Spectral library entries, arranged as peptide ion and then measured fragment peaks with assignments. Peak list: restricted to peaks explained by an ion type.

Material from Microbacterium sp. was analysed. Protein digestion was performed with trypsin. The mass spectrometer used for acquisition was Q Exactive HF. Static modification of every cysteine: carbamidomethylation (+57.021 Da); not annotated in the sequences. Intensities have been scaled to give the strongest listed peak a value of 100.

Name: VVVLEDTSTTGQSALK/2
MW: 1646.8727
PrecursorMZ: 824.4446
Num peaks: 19
130.086 4 y_1-NH3
171.149 47 a_2
185.165 18 int(VL-CO)
199.144 100 b_2
213.160 24 int(VL)
298.212 44 b_3
312.228 7 int(VVL)
342.203 5 int(VLE)
418.266 7 y_4
603.349 15 y_6
704.395 6 y_7
805.432 6 y_8
892.466 30 y_9
993.523 21 y_10
1108.555 40 y_11
1219.574 6 y_12-H2O
1237.592 50 y_12
1350.668 33 y_13
1449.752 8 y_14
Estimated probability: 0.99

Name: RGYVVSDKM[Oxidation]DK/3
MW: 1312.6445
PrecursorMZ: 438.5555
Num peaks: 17
129.102 28 y_1-H2O
130.087 6 y_1-NH3
147.113 7 y_1
345.177 7 y_3-CH4SO
349.200 14 a_3
377.194 54 b_3
409.177 13 y_3
448.266 45 a_4
473.276 6 y_4-CH4SO
476.261 100 b_4
537.269 8 y_4
547.336 8 a_5
575.331 14 b_5
588.303 5 y_5-CH4SO
652.300 5 y_5
739.335 27 y_6
777.396 5 b_7
Estimated probability: 0.99